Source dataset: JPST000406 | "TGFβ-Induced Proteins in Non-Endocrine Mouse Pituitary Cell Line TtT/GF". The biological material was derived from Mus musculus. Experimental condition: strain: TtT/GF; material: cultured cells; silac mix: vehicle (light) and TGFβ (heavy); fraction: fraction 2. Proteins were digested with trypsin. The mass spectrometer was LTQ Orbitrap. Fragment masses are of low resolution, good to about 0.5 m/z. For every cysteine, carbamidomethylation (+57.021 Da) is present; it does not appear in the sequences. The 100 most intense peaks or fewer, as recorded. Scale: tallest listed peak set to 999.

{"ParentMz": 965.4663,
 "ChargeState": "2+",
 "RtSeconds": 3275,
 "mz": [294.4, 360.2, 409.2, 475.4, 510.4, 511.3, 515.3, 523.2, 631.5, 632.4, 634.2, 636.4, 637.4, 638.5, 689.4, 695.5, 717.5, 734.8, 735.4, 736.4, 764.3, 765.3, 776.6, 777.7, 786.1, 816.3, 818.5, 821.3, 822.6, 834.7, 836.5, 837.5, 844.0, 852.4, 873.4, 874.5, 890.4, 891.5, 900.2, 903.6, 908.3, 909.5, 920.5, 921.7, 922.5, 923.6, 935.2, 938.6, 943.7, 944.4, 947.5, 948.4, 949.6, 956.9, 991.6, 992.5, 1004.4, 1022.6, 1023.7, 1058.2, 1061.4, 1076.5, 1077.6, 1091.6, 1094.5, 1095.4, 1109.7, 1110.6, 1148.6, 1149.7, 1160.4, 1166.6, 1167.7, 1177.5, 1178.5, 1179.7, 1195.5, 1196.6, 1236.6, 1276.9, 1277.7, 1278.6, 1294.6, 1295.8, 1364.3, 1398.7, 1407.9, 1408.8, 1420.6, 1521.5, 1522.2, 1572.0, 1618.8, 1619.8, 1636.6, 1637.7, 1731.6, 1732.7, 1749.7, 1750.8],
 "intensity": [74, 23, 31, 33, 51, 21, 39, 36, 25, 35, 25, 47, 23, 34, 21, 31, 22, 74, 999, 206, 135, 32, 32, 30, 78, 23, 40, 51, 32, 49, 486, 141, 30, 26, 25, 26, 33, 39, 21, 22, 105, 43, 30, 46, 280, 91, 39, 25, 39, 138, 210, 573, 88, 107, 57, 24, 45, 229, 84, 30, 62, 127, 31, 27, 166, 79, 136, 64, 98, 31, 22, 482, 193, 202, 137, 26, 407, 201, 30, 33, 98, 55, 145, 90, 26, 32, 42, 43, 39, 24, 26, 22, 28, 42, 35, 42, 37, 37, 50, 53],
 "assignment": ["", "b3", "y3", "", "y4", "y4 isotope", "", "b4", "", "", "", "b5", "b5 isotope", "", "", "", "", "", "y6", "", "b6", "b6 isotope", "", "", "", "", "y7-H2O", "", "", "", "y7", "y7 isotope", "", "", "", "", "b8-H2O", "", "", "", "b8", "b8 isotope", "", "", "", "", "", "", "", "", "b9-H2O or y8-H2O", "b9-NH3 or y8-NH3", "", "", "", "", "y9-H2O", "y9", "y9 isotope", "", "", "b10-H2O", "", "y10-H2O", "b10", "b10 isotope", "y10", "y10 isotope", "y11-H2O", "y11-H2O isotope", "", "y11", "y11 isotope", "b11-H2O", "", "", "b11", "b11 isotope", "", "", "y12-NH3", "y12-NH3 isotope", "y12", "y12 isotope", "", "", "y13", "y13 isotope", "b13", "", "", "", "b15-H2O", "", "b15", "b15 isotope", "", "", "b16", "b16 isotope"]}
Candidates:
1. MLDYLQGSGETPQTDIR[Label:13C(6)] - very high
PTMs: a heavy SILAC label on R17 | Formula: C75[13C]6H130N22O30S | Theoretical neutral mass: 1928.9245 Da | Intensity explained: 70% | Bonds covered: 12 of 16 | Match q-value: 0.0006 | Protein match: Neutral alpha-glucosidase AB (Ganab, Q8BHN3) | Precursor neutral mass: 1928.918 Da